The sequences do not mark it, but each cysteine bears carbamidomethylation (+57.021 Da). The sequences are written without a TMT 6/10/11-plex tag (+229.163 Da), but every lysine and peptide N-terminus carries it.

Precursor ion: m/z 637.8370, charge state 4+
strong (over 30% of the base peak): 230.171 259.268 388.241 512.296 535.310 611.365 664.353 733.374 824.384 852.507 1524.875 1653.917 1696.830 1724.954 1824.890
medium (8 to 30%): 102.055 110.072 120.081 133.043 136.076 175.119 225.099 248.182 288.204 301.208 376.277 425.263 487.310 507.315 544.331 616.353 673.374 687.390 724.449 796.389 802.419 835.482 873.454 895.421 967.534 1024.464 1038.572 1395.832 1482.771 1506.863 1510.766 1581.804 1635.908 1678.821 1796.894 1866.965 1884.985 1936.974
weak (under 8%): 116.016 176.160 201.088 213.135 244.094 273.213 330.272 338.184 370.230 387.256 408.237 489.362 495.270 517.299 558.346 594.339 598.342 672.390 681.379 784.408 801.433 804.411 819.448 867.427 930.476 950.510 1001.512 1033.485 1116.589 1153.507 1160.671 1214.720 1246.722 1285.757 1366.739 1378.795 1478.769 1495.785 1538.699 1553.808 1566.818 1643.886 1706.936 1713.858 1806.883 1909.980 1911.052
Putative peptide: ASFECAEEKADQLVSHLR (confidence 99%)
Modified residues: only the fixed ones
Elemental formula: C104[13C]8H180N28[15N]2O35S
Calculated mass: 2547.3157 Da
Error: +1.2 ppm
Matched intensity: 79%
Bond coverage: 17 of 17
Protein match: Putative phosphoesterase YjcG (yjcG, O31629)
Protein positions: 39-56
Organism: Bacillus subtilis
Order taken from the database: none
Interpreted peaks:
immonium E	102.055
immonium H	110.072
immonium F	120.081
immonium C(cam)	133.043
y1	175.119
internal AE	201.088
y3²⁺	213.135
internal SH	225.099
tag ion	230.171
internal DQ	244.094
a1	273.213
y2	288.204
b1	301.208
internal SHL	338.184
b2-H2O	370.230
b2	388.241
y3-NH3	408.237
y3	425.263
internal EK	487.310
y4-NH3	495.270
a3	507.315
y4	512.296
b3-H2O	517.299
b3	535.310
internal KAD	544.331
internal EKA	558.346
y5-NH3	594.339
internal EEK-H2O	598.342
y5	611.365
internal EEK	616.353
b4	664.353
internal KADQ	672.390
internal EKAD	673.374
internal AEEK	687.390
y6	724.449
a5	796.389
b5	824.384
y7-NH3	835.482
y7	852.507
a6	867.427
b6	895.421
y8-NH3	950.510
y8	967.534
b7	1024.464
y9	1038.572
b8	1153.507
y10-NH3	1378.795
y10	1395.832
a9	1482.771
y11-H2O	1506.863
b9	1510.766
y11	1524.875
a10	1553.808
b10	1581.804
y12-H2O	1635.908
y12	1653.917
b11-H2O	1678.821
b11	1696.830
y13-H2O	1706.936
y13	1724.954
a12	1796.894
b12-H2O	1806.883
b12	1824.890
y14-H2O	1866.965
y14	1884.985

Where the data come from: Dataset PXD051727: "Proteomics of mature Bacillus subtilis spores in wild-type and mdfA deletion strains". The sample analysed here came from Bacillus subtilis PY79. Experimental condition: strain: PY79; material: mature spores; extract: high pH reversed-phase peptide fraction; fraction: 5. Protease: trypsin. Instrument of acquisition: Orbitrap Fusion.